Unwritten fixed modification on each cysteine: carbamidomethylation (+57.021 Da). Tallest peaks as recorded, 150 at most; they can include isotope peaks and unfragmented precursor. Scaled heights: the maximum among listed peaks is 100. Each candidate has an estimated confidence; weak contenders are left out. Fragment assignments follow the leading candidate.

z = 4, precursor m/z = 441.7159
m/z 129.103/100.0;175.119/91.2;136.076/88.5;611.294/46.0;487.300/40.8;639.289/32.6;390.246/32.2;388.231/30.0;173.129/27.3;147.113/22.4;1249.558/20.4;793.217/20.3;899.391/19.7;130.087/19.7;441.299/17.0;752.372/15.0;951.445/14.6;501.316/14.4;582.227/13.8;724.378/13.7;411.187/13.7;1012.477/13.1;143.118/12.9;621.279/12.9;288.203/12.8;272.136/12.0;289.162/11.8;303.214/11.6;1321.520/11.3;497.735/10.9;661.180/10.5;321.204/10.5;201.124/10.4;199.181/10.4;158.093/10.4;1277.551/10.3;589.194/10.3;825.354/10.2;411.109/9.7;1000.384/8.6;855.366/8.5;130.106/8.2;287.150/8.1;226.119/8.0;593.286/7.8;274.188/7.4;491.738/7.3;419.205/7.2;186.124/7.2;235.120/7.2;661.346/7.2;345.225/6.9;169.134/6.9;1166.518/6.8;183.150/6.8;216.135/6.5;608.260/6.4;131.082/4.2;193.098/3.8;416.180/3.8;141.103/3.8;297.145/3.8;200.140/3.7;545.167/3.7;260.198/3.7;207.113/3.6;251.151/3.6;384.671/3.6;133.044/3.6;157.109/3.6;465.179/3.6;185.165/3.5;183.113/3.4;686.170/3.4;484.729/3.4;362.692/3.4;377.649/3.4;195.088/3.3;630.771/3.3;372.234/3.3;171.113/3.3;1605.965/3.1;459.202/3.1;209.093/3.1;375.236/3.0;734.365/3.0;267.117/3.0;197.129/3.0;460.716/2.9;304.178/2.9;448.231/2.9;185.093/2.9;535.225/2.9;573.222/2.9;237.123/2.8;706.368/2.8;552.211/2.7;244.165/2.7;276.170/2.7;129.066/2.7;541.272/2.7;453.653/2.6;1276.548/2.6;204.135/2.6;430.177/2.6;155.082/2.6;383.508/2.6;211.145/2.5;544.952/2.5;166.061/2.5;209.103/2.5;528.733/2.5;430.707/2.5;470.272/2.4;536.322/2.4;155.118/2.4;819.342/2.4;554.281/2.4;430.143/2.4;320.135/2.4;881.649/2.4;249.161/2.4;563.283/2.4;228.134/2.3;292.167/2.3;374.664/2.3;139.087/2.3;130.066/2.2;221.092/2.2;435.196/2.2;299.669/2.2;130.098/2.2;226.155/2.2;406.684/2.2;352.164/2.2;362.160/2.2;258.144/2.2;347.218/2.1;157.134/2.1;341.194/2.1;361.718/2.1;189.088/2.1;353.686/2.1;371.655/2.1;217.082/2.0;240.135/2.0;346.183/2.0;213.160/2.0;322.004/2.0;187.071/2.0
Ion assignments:
- 175.119: y(1) +R
- 303.214: y(2) +K
- 390.246: y(3) +S
- 487.300: y(4) +P
- 406.684: y(7)^2 +TGE(+37.95)
- 899.391: y(8) +S
- 1012.477: y(9) +I
- 563.283: y(10)^2 +L
- 304.178: b(2) +FR
- 419.205: b(3) +D
- 639.289: b(5) +GY
- 752.372: b(6) +L
- 1277.551: b(11)
- 157.109: y(1)-H2O
- 158.093: y(1)-NH3
- 372.234: y(3)-H2O
- 470.272: y(4)-NH3
- 497.735: y(9)-H2O^2
- 554.281: y(10)-H2O^2
- 287.150: b(2)-NH3
- 459.202: b(4)-NH3
- 621.279: b(5)-H2O
- 734.365: b(6)-H2O
- 630.771: b(11)-NH3^2
- 611.294: a(5)
- 724.378: a(6)
- 1249.558: a(11)
- 136.076: imm Y
Putative peptide: FRDGYLISTGEPSKR with a calcium ion in place of two protons (+37.947 Da) (unlocalised) [90%]
Organism: Plasmodium falciparum | Neutral mass: 1762.834 Da

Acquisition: The sample analysed here came from Plasmodium falciparum 3D7. Conditions of this sample: strain: 3D7; genotype: PfMed31 HA-tagged; treatment: bait: PfMed31-HA. Proteins were proteolysed with trypsin. These spectra were measured on Q Exactive.